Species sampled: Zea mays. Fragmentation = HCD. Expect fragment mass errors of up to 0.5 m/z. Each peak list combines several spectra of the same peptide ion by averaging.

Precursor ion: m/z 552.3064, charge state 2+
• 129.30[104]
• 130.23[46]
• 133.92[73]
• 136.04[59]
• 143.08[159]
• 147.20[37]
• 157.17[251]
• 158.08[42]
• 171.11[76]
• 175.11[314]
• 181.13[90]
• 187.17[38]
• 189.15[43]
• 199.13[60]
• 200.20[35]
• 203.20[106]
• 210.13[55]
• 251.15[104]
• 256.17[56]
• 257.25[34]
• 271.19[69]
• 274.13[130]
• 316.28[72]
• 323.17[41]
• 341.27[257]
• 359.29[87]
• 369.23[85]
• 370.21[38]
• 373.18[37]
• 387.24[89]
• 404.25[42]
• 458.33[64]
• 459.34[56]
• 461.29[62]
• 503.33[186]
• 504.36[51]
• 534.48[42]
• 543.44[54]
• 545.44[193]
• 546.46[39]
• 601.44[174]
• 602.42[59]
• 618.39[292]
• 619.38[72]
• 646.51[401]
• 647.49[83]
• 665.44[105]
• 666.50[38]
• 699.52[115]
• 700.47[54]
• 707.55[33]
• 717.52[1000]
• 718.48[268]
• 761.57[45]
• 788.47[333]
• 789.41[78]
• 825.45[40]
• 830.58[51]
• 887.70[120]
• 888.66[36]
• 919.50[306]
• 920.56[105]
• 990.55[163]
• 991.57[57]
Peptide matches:
  ESGIATSALVR: confident
Modified residues: none; Elemental formula: C46H82N14O17; Matched intensity: 49%
Explained peaks:
• 129.30[104] n/a
• 130.23[46] n/a
• 133.92[73] n/a
• 136.04[59] n/a
• 143.08[159] n/a
• 147.20[37] n/a
• 157.17[251] y(1)-H2O
• 158.08[42] n/a
• 171.11[76] n/a
• 175.11[314] y(1)
• 181.13[90] n/a
• 187.17[38] n/a
• 189.15[43] a(2)
• 199.13[60] b(2)-H2O
• 200.20[35] n/a
• 203.20[106] n/a
• 210.13[55] n/a
• 251.15[104] n/a
• 256.17[56] n/a
• 257.25[34] n/a
• 271.19[69] n/a
• 274.13[130] b(3) or y(2)
• 316.28[72] n/a
• 323.17[41] n/a
• 341.27[257] n/a
• 359.29[87] a(4) or y(7)++
• 369.23[85] b(4)-H2O
• 370.21[38] n/a
• 373.18[37] n/a
• 387.24[89] b(4) or y(3)
• 404.25[42] n/a
• 458.33[64] n/a
• 459.34[56] n/a
• 461.29[62] n/a
• 503.33[186] n/a
• 504.36[51] n/a
• 534.48[42] n/a
• 543.44[54] p-H2O++
• 545.44[193] y(5)
• 546.46[39] y(5) isotope
• 601.44[174] n/a
• 602.42[59] n/a
• 618.39[292] a(7)
• 619.38[72] n/a
• 646.51[401] y(6)
• 647.49[83] y(6) isotope
• 665.44[105] n/a
• 666.50[38] n/a
• 699.52[115] y(7)-H2O or b(8)-H2O
• 700.47[54] n/a
• 707.55[33] n/a
• 717.52[1000] y(7)
• 718.48[268] y(7) isotope
• 761.57[45] n/a
• 788.47[333] n/a
• 789.41[78] n/a
• 825.45[40] n/a
• 830.58[51] n/a
• 887.70[120] y(9)
• 888.66[36] y(9) isotope
• 919.50[306] n/a
• 920.56[105] n/a
• 990.55[163] n/a
• 991.57[57] n/a